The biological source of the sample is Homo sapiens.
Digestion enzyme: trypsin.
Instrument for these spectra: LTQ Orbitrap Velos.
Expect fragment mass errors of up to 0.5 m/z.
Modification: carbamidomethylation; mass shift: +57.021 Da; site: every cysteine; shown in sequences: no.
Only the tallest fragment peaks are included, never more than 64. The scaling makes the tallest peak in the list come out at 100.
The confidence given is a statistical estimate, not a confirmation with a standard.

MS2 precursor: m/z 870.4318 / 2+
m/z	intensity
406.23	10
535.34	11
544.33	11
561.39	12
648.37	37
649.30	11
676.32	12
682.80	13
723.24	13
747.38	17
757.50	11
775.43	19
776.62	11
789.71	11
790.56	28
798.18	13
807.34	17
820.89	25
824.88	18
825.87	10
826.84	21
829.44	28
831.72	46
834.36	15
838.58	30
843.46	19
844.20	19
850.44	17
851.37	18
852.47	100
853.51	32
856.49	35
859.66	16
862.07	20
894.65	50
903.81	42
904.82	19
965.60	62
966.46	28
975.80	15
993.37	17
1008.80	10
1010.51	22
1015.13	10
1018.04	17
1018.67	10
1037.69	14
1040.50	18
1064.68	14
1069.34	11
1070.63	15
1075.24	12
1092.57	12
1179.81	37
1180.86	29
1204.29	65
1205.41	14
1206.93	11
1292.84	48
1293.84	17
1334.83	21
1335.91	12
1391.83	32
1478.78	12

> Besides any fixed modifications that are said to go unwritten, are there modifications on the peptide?
Yes, the peptide has oxidation on M3.

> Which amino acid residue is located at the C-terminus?
The residue is lysine (K).

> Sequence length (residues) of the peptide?
Its length is 16 residues.

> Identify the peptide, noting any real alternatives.
  NSM(ox)VLDVAFVLEGSDK: 0.99

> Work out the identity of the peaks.
406.23: y4, 535.34: y5, 544.33: b5-NH3, 561.39: b5, 648.37: y6, 649.30: y6 iso1, 676.32: b6, 747.38: y7 or a7, 757.50: b7-H2O, 775.43: b7, 776.62: b7 iso1, 829.44: b8-NH3, 894.65: y8, 965.60: y9, 966.46: y9 iso1, 1064.68: y10, 1092.57: b10, 1179.81: y11, 1180.86: y11 iso1, 1292.84: y12, 1293.84: y12 iso1, 1334.83: b12, 1335.91: b12 iso1, 1391.83: y13, 1478.78: b14

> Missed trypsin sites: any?
No.